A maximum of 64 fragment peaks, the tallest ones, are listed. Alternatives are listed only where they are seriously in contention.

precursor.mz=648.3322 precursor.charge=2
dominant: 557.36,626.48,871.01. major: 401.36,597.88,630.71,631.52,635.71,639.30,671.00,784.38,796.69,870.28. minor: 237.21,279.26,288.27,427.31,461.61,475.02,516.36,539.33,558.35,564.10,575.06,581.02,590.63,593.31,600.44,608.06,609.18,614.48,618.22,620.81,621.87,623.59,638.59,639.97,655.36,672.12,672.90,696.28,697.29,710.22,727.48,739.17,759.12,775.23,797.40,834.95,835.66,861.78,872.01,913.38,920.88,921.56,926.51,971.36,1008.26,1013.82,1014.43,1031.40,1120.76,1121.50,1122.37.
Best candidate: TYTEEDIRLR (99%)
Elemental formula: C55H90N16O20 | Share of listed intensity explained: 35% | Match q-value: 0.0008
Assigned peaks: 237.21 is a2+, 288.27 is y2+, 401.36 is y6++, 427.31 is y3-NH3+, 516.36 is y8++, 539.33 is y4-H2O+, 557.36 is y4+, 558.35 is y4+ 13C, 597.88 is y9++, 639.30 is prec-H2O++, 655.36 is y5-NH3+, 739.17 is b6+, 784.38 is y6-NH3+, 913.38 is y7-NH3+, 1008.26 is b8+, 1014.43 is y8-NH3+, 1031.40 is y8+, 1121.50 is b9+, 1122.37 is b9+ 13C

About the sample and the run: The sample originates from Trichococcus patagoniensis. The study examines cold adaptation in the psychrotolerant bacterium Trichococcus patagoniensis, which grows best at 30 °C but can grow below 0 °C and produces exopolysaccharide in the cold. Proteomes of cells grown at 0 °C and 30 °C were compared in quadruplicate cultures. Each sample was split into 4 gel slices, and the exopolysaccharide was characterised. Proteins were subjected to digestion with trypsin. Which instrument and fragmentation? LTQ Orbitrap and CID. Expect fragment mass errors of up to 0.5 m/z.